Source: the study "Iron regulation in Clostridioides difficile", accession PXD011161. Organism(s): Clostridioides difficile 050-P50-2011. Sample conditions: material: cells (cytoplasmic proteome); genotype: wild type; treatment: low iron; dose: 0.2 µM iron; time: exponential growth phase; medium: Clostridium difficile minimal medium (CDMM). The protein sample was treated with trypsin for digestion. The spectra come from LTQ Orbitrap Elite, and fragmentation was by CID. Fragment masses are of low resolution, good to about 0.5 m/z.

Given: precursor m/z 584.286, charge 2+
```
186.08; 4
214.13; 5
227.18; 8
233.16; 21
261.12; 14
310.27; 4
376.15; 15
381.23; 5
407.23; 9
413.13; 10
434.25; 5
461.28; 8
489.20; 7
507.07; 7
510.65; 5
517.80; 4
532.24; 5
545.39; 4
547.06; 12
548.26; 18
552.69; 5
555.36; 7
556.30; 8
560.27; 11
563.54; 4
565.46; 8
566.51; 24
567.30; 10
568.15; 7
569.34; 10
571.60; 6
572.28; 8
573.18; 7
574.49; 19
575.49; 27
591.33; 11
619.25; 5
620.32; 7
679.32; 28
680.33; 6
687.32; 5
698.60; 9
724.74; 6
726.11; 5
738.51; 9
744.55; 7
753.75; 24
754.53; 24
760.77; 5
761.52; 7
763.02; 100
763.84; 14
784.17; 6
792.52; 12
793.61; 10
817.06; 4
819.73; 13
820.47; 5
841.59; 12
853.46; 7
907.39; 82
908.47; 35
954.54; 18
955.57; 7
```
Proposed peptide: FIDLMNSEAK
Probability: 0.90
PTMs: none
Elemental formula: C51H82N12O17S
Backbone bonds with an ion: 5 of 9
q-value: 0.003
Precursor neutral mass: 1166.557 Da
Fragment annotation: {"a2": 233.16, "b2": 261.12, "b3": 376.15, "y4": 434.25, "a4": 461.28, "b4": 489.20, "y5": 548.26, "precursor-H2O++": 575.49, "b5": 620.32, "y6": 679.32, "y6 13C": 680.33, "y7": 792.52, "y8": 907.39, "y8 13C": 908.47}